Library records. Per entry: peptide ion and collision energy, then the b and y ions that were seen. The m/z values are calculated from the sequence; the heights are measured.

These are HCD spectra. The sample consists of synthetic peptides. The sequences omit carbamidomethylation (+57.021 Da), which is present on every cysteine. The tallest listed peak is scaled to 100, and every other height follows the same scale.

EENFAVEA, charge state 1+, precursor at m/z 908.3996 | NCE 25
219.098 2 y2
259.092 8 b2
373.135 36 b3
389.203 4 y4
520.204 37 b4
536.271 7 y5
591.241 100 b5
650.314 4 y6
690.309 78 b6
819.352 23 b7

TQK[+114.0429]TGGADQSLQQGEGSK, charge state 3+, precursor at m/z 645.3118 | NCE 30
147.113 8 y1
230.114 51 b2
234.145 8 y2
291.166 33 y3
303.148 1 y6(2+)
367.177 7 y7(2+)
379.693 3 b7(2+)
420.209 9 y4
423.719 10 y8(2+)
437.207 18 b8(2+)
467.235 3 y9(2+)
472.251 31 b3
477.230 62 y5
501.236 12 b9(2+)
531.265 4 y10(2+)
544.752 21 b10(2+)
573.299 11 b4
588.778 1 y11(2+)
601.294 5 b11(2+)
605.289 60 y6
630.321 4 b5
665.323 4 b12(2+)
681.318 1 y14(2+)
687.342 6 b6
729.353 2 b13(2+)
731.842 5 y15(2+)
733.348 100 y7
758.379 16 b7
846.432 57 y8
852.911 30 y16(2+)
873.406 19 b8
933.464 68 y9
1001.465 8 b9
1061.522 8 y10
1088.497 9 b10
1176.549 4 y11
1201.581 5 b11
1329.639 2 b12
1361.629 3 y14

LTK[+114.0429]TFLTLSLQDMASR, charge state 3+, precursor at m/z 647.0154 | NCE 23
215.139 14 b2
262.151 11 y2
333.188 12 y3
354.161 8 y6(2+)
410.703 13 y7(2+)
454.219 10 y8(2+)
460.266 16 b7(2+)
464.229 13 y4
510.761 20 y9(2+)
516.808 10 b8(2+)
560.324 34 b9(2+)
561.285 18 y10(2+)
579.255 65 y5
705.393 15 b5
707.314 100 y6
738.409 12 b12(2+)
818.477 25 b6
820.398 44 y7
839.448 7 b14(2+)
862.954 15 y14(2+)
907.430 66 y8
913.477 9 y15(2+)
919.525 42 b7

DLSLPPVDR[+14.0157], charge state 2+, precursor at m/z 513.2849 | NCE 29
189.135 8 y1
229.118 18 b2
250.645 2 y4(2+)
299.171 34 y5(2+)
316.150 20 b3
429.234 1 b4
500.283 9 y4
597.336 100 y5
710.420 8 y6
797.452 24 y7

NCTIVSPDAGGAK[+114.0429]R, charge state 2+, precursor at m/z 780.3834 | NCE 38
175.119 15 y1
275.081 61 b2
376.129 25 b3
489.213 7 b4
545.315 5 y4
602.337 5 y5
673.374 56 y6
788.401 8 y7
885.454 75 y8
972.486 100 y9
1071.554 85 y10
1184.638 23 y11
1285.686 18 y12